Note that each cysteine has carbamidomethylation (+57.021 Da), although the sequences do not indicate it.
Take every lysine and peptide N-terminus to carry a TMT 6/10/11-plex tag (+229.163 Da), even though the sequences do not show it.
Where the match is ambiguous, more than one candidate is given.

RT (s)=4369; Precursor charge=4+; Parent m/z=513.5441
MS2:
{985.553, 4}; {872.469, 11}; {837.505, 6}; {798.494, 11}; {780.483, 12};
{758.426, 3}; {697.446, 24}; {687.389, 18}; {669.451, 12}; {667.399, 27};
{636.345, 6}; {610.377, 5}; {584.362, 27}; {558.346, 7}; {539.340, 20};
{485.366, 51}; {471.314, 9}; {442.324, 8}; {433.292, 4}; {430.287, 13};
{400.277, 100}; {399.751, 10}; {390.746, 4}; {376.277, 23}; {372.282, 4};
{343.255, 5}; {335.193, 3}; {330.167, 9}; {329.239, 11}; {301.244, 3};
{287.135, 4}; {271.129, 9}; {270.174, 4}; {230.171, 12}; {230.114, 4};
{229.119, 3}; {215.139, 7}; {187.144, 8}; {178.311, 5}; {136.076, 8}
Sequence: VAASEAGGITQGIGAYK
ID confidence: 0.99
Chemical formula: C85[13C]8H153N21[15N]2O28 | Error: +0.4 ppm | Measured neutral mass: 2050.147 Da | Order taken from the database: T10-Q11
Ion assignments:
136.076 → imm. Y
187.144 → int(IT-CO)
215.139 → int(IT)
230.114 → int(TQ)
230.171 → intact tag
270.174 → y2++
287.135 → int(TQG)
301.244 → a1
329.239 → b1
372.282 → a2
376.277 → y1
390.746 → y5++
400.277 → b2
471.314 → b3
539.340 → y2
558.346 → b4
610.377 → y3
667.399 → y4
687.389 → b5
758.426 → b6
780.483 → y5
837.505 → y6
872.469 → b8
985.553 → b9

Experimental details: The sample is from Arabidopsis thaliana. Conditions of this sample: strain: Col-4; material: seedlings; genotype: wild type; medium: half-strength Murashige and Skoog, 1% sucrose, agar; fraction: 5. Enzyme: trypsin. Acquisition: HCD on Orbitrap Fusion Lumos.